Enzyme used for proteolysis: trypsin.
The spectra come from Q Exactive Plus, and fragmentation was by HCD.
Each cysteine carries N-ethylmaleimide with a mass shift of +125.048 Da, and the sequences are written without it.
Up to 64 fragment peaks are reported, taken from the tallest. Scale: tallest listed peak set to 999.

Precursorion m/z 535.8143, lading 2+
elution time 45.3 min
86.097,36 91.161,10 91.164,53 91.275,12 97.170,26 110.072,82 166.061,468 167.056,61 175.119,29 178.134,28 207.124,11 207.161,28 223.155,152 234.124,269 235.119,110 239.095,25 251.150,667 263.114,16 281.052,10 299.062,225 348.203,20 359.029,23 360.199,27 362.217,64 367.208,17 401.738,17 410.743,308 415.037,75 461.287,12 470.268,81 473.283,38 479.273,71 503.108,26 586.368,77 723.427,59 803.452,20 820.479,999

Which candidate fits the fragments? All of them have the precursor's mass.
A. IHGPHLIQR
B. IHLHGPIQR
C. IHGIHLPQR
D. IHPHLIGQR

Choose D, IHPHLIGQR. For the b and y ions, the match counts are 5 for A, 5 for B, 5 for C and 11 for D.

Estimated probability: 99%
Peak identities: y(7) (820.479), b(2) (251.150), y(7)^2+ (410.743), a(2) (223.155), HP internal (235.119), imm(H) (110.072), y(5) (586.368), y(8)^2+ (479.273), y(6)^2+ (362.217), y(6) (723.427), y(4) (473.283), imm(L/I) (86.097), y(1) (175.119), y(3) (360.199), y(7)-NH3 (803.452), b(3) (348.203), PHLI internal (461.287), HP-CO internal (207.124)